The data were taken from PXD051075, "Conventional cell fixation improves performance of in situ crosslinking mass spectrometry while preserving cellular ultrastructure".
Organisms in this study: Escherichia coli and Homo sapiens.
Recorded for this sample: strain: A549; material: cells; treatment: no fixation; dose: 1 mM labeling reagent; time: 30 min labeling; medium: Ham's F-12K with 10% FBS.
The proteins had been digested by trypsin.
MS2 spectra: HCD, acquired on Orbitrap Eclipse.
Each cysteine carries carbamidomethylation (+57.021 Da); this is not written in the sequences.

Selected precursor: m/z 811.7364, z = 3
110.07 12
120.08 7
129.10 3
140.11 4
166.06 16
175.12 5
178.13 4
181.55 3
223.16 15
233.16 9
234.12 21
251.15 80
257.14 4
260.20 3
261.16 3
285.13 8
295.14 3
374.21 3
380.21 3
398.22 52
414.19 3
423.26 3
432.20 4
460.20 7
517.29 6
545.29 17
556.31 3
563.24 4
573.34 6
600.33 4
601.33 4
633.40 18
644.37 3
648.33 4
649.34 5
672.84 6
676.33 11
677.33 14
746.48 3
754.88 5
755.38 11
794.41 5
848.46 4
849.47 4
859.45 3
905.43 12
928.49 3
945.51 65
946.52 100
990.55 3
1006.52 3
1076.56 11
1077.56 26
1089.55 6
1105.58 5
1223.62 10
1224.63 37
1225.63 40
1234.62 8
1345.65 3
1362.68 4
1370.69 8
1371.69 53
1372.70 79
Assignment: unassigned